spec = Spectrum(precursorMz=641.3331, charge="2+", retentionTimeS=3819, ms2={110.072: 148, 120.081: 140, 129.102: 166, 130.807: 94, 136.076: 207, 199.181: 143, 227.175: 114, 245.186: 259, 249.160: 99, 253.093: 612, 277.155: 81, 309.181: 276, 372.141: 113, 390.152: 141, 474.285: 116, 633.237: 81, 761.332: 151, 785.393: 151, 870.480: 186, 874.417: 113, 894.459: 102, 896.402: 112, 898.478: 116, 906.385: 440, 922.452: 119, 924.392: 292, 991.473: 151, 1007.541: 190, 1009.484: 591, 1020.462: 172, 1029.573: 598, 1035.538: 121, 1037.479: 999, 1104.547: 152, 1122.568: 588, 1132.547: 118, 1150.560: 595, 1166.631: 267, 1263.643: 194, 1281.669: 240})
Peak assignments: y2 (245.186), y8 (1029.573), y9 (1166.631), b2 (253.093), b3 (390.152), b5 (633.237), b6 (761.332), b7 (924.392), b8 (1037.479), b9 (1150.560), y2-H2O (227.175), b3-H2O (372.141), b7-H2O (906.385), b8-NH3 (1020.462), b9-H2O (1132.547), a7 (896.402), a8 (1009.484), a9 (1122.568), internal YL-CO (249.160), internal YL (277.155), immonium H (110.072), immonium Y (136.076)
First choice: DHHENKYLLL
Posterior probability: 0.99
Molecular formula: C58H88N16O17
Monoisotopic mass: 1280.6513 Da
Error: +0.2 ppm
Intensity explained: 71%
Backbone bonds with an ion: 8 of 9
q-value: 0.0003
Protein's organism: Homo sapiens
Neutral mass: 1280.652 Da

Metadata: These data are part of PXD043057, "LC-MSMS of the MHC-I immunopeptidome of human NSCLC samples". Sample: Homo sapiens. Recorded for this sample: material: lung tumor tissue; clinical group: non-small cell lung carcinoma; extract: MHC class I immunoprecipitation (W6/32), eluted peptides. No protease was added before measurement. Acquisition instrument: orbitrap.